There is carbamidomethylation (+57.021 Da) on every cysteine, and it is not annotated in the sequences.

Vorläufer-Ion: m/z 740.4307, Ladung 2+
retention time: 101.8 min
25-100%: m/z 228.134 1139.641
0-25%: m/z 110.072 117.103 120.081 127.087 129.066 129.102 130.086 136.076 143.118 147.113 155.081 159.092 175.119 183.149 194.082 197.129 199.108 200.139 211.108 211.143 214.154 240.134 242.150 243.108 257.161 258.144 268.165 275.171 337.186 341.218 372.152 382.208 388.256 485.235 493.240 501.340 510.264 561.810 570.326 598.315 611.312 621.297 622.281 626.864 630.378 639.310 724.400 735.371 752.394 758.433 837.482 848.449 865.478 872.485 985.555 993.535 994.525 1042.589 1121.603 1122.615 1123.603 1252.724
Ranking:
1. VQLPGLNQELLQK	0.99
Modifications: none | Cleavages seen: 10 of 12 | Neutral mass: 1478.847 Da
Peak annotations: b2 (228.134), y10 (1139.641), b2-NH3 (211.108), y10^2 (570.326), b3 (341.218), y1 (147.113), int(PGLNQE) (639.310), y9 (1042.589), y1-H2O (129.102), int(PG) (155.081), int(PGLN) (382.208), y2-NH3 (258.144), y7 (872.485), y3 (388.256), y11 (1252.724), a2 (200.139), y4 (501.340), y2 (275.171), int(QL) (242.150), int(LPG) (268.165), y10-NH3 (1122.615), y1-NH3 (130.086), int(PGLNQ) (510.264), y2-H2O (257.161), int(LNQE) (485.235), int(QL-CO) (214.154), y5 (630.378), int(NQE) (372.152), int(LP-CO) (183.149), y6 (758.433), int(NQ) (243.108), y11^2 (626.864), int(LP) (211.143), int(PG-CO) (127.087), y10-NH3^2 (561.810)

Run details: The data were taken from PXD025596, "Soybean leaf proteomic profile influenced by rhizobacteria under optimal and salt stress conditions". Material from Glycine max was analysed. Sample conditions: material: leaf; setting: growth chamber, vermiculite; time: 28 days after planting. Digest: trypsin. Mass spectrometer used: Q Exactive HF.